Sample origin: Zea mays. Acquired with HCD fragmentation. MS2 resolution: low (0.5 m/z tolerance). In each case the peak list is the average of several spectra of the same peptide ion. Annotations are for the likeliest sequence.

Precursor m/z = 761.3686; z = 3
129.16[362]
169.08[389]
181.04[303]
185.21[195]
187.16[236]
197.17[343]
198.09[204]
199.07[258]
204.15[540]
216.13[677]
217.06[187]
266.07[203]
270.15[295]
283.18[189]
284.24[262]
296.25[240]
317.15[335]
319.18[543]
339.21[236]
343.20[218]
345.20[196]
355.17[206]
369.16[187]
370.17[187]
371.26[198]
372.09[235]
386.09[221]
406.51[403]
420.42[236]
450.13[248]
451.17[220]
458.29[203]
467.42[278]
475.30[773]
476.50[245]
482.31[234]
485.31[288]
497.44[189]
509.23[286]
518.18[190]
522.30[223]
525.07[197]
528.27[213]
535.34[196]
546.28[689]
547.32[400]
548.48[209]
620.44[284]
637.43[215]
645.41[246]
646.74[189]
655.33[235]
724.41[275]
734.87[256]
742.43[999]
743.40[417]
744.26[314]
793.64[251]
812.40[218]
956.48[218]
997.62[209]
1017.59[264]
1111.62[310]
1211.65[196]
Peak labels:
ion	m/z
y2 +GK	204.15
y3 +D	319.18
y5 +GV	475.30
y6 +A	546.28
y7 +V	645.41
y8 +P	742.43
b2 +SQ	216.13
b3 +T	317.15
y1-18	129.16
y2-17	187.16
y8-18	724.41
y9-98^2	406.51
y12-98	1111.62
b2-17	199.07
b4-18	386.09
b5-18	485.31
b10-18	956.48
y6-18 or b11-18^2	528.27
y8 isotope	743.40
Peptide call: SQTSVTSSPVVNSVS[Phospho]PVAGVDGK
Confidence: very likely, 90%
Next best: SQTSVTSSPVVNS[Phospho]VSPVAGVDGK (long shot, 5%)
PTMs: phosphorylation on S15
Molecular formula: C92H157N26O39P
Theoretical neutral mass: 2281.0839 Da
Matched intensity: 43%
Cleavages seen: 8 of 22
Residues whose order the peaks leave open: S1-Q2, S4-S15, G19-V20, G22-K23